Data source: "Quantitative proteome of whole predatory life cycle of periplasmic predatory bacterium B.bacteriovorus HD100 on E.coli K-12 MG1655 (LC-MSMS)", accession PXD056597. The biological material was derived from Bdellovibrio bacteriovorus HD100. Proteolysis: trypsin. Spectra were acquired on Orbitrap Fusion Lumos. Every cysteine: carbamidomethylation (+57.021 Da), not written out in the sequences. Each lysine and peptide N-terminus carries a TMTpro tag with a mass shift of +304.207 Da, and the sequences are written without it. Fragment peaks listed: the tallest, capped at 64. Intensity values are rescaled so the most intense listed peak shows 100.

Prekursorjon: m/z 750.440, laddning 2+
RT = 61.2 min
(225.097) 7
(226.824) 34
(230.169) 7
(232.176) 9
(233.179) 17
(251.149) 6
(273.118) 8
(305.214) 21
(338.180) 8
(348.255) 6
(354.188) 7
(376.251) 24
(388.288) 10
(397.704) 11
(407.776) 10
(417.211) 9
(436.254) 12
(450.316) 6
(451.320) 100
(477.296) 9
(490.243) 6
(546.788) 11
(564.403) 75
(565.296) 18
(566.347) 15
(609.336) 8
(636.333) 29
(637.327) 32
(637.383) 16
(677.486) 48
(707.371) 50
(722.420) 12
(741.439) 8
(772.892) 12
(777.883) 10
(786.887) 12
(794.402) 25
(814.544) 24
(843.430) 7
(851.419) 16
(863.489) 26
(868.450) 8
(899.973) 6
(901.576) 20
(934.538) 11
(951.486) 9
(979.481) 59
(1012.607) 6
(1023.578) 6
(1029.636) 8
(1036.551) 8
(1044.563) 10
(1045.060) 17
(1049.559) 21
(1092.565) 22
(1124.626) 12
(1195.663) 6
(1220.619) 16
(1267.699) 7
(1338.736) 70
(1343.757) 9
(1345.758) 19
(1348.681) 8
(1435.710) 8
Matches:
* ATCILADK (50%)
* ATCLLADK (50%)
Assignments, assuming the first: {"451.32": "y1", "566.35": "y2", "637.38": "y3", "1023.58": "y6", "1124.63": "y7", "376.25": "b1", "477.30": "b2", "637.33": "b3", "863.49": "b5", "934.54": "b6", "1049.56": "b7", "348.26": "a1", "609.34": "a3", "741.44": "precursor-H2O++", "305.21": "cleaved tag"}